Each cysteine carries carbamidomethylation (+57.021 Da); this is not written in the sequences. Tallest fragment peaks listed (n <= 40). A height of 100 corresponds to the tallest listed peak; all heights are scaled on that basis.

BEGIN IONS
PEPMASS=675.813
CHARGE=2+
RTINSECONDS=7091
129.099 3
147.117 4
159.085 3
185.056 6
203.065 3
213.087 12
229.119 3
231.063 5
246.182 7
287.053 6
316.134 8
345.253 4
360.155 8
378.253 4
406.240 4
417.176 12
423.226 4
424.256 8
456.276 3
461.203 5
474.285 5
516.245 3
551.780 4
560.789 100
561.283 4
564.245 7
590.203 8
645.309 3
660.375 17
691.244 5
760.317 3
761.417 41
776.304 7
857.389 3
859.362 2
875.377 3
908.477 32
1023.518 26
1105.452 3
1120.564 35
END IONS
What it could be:
1. DDPDFTWEVVK, 90%
PTMs: none
Calculated monoisotopic mass: 1349.6139 Da
Intensity explained: 83%
Bonds covered: 8 of 10
Matched peaks:
  246.182 y2
  345.253 y3
  474.285 y4
  660.375 y5
  761.417 y6
  908.477 y7
  1023.518 y8
  1120.564 y9
  560.789 y9++
  231.063 b2
  590.203 b5
  691.244 b6
  1105.452 b9
  456.276 y4-H2O
  551.780 y9-H2O++
  203.065 a2
  213.087 DP internal
  229.119 EV internal
  360.155 PDF internal
  417.176 TWE internal
  461.203 PDFT internal
  516.245 TWEV internal
  564.245 FTWE internal

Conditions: Sample organism: Arabidopsis thaliana. The sample was digested using trypsin. Measured on TripleTOF 5600.